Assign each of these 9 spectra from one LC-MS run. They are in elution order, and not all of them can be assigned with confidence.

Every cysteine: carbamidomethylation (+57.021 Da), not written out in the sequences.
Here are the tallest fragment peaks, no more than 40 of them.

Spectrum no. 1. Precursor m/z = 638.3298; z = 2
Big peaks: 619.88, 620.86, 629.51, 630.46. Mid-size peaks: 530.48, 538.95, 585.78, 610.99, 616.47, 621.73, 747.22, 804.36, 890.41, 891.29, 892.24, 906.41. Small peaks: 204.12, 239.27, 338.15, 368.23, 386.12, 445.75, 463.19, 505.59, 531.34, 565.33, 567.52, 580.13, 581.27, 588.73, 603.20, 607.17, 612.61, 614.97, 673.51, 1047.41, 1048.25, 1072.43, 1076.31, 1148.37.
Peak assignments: y2 +GK 204.12, y8 890.41, y8^2 445.75, y9 +W 1076.31, y9^2 538.95, b3 +KAW 386.12, b9 1072.43, b3-H2O 368.23, b10^2 or y10-H2O^2 565.33, p-H2O^2 629.51, y8+i 891.29
Candidates, best first:
#1 KAWPQCSTIGK (prob. 90%)
Modified residues: only the fixed ones
Chemical formula: C56H90N16O16S
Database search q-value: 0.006

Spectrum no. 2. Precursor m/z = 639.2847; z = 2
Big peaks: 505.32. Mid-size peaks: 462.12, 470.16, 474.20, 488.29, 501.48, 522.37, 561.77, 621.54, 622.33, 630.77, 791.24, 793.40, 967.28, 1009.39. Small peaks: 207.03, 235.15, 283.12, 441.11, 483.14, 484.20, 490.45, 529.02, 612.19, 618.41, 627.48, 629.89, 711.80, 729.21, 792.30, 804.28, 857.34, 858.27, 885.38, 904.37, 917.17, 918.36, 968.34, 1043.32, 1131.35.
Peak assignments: nothing assigned
Candidates, best first: unidentified

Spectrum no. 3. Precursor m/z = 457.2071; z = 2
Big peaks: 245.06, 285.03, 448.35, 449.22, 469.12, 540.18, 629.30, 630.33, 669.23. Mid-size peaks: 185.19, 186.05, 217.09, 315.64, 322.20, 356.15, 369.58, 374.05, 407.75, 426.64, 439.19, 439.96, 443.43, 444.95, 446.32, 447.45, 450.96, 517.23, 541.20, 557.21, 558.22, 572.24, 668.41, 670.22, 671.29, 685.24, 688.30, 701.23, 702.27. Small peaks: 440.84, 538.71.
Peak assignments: y2 +FR 322.20, y3 +F 469.12, y4 +A 540.18, y5 +E 669.23, b2 +DE 245.06, b3 +E 374.05, b4 +A 444.95, a2 217.09, p-H2O^2 448.35, y4+i 541.20, y5+i 670.22
Candidates, best first:
#1 DEEAFFR (prob. 70%)
#2 other (prob. 30%)

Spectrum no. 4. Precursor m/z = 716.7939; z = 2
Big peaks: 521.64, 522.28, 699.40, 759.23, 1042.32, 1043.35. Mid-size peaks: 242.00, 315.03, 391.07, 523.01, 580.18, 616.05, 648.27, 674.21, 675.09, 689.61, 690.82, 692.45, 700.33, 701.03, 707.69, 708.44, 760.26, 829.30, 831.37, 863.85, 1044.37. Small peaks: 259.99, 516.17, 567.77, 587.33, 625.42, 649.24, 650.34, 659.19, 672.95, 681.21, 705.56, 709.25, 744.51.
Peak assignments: y7 759.23, y9 +PW 1042.32, y9^2 521.64, y11^2 +GM 616.05, y12^2 +S 659.19, b3 +DSG 259.99, b4 +M 391.07, b6 +PW 674.21, b3-H2O 242.00, p-H2O^2 707.69, y7+i 760.26, y9+i 1043.35
Candidates, best first:
#1 DSGMPWPGDEGER (prob. 85%)
#2 other (prob. 15%)
Modified residues: none
Chemical formula: C59H85N17O23S
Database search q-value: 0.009

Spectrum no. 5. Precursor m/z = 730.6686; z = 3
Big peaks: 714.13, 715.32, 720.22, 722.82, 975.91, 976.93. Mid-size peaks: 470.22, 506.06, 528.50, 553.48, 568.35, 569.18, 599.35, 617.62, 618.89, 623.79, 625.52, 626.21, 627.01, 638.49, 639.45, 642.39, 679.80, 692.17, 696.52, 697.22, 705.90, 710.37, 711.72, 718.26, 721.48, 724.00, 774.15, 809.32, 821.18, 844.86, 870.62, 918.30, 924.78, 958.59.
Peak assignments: nothing assigned
Candidates, best first: no confident match

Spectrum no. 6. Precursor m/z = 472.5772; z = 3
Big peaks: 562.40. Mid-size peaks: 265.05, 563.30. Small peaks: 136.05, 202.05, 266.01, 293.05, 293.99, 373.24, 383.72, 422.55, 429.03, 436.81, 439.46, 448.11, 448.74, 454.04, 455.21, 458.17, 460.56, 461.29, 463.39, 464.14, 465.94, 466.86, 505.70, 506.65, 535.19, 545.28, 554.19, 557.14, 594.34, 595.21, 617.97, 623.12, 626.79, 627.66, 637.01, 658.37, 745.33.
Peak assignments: y4 554.19, y6^2 +LV 383.72, y8^2 +DE 505.70, y9^2 +L 562.40, y10^2 +E 626.79, b2 +YE 293.05, b6-H2O 745.33, a2 265.05
Candidates, best first:
#1 YELDELVEHLR (prob. 95%)
Modified residues: none
Chemical formula: C63H98N16O21
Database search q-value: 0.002

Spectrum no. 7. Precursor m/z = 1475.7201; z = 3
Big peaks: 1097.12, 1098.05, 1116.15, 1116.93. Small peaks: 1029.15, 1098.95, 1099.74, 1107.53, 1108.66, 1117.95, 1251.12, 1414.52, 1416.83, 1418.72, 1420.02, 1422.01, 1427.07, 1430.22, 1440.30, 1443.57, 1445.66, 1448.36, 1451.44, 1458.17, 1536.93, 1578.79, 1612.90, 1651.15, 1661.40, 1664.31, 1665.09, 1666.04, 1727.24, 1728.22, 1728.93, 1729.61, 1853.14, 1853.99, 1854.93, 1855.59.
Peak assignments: nothing assigned
Candidates, best first: not identified

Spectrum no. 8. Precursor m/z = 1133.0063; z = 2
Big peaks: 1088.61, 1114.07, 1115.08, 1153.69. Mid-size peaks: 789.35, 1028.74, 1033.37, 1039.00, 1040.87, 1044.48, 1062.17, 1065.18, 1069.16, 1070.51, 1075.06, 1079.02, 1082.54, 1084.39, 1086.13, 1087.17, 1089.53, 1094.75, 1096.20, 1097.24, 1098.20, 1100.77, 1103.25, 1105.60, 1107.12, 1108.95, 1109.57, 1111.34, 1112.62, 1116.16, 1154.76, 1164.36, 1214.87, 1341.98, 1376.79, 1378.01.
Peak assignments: nothing assigned
Candidates, best first: not identified

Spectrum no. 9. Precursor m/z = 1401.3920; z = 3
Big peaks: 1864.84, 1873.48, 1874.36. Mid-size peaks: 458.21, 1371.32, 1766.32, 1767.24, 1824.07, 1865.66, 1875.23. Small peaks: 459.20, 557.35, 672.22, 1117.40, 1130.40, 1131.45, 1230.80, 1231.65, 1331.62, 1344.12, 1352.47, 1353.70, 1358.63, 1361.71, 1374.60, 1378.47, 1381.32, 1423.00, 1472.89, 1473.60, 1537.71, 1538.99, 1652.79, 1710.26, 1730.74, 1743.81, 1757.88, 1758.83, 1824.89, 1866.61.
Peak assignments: y4 458.21, y5 +V 557.35, y6 +D 672.22, y10 1130.40, y12 +LQ 1371.32, b20^2 1117.40, b22^2 +NI 1230.80, b24^2 +NE 1352.47, b26^2 +QL 1472.89, b31^2 1766.32, y4+i 459.20
Candidates, best first:
#1 AQEAVVNSRPFSETLVEVLYNINEQLQTEDIDVPLTK (prob. 90%)
Modified residues: none
Chemical formula: C185H297N47O64
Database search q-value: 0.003

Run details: Untargeted LC-MS runs of samples labelled Opuntia (prickly pear cactus), in two groups coded E and EndoR that were acquired on different occasions. The proteins had been digested by trypsin. Fragmentation by CID. Fragment masses are of low resolution, good to about 0.5 m/z.